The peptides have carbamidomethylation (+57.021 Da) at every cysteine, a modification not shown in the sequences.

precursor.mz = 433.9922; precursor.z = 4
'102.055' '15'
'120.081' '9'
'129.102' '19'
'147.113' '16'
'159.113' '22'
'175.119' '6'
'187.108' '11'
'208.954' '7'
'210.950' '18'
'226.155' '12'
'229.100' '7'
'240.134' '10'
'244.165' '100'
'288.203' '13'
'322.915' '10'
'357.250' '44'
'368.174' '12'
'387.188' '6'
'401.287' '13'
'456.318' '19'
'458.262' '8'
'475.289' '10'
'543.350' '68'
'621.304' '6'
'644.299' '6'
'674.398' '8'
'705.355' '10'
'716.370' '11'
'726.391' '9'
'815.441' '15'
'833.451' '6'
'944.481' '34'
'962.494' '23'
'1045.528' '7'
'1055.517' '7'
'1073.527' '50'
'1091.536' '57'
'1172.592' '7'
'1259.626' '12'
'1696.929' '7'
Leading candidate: EKEPHLVEEVSVLPK, probability 0.99
Chemical formula: C78H129N19O25
Intensity explained: 78%
Backbone bonds with an ion: 10 of 14
Protein match: PDZ domain-containing protein 8 (PDZD8, Q8NEN9)
Protein's organism: Homo sapiens
Measured neutral mass: 1731.940 Da
Stretches of unproven order: E1-E3, P4-H5, L6-V7
Labelled peaks: a1+ at 102.06; y1-H2O+ at 129.10; y1+ at 147.11; internal-VS-CO at 159.11; internal-VS at 187.11; y2-H2O+ at 226.16; b2-H2O+ at 240.13; y2+ at 244.17; y3+ at 357.25; b3+ at 387.19; y4+ at 456.32; y5+ at 543.35; b5+ at 621.30; internal-PHLVEE at 705.36; b6-H2O+ at 716.37; b7-H2O+ at 815.44; b7+ at 833.45; b8-H2O+ at 944.48; b8+ at 962.49; b9-H2O+ at 1073.53; b9+ at 1091.54; b10-H2O+ at 1172.59; b11-H2O+ at 1259.63

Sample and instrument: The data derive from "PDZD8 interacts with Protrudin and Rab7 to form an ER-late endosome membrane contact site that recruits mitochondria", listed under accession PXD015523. Species: Homo sapiens. The sample: strain: HCT116; material: cells; treatment: DSP crosslinking; extract: immunoprecipitation, on-bead tryptic digest. enzyme=trypsin. Analysis was carried out on Q Exactive Plus. Peaks come from MaxQuant's processed lists, in which most multiply charged fragments are given as 1+.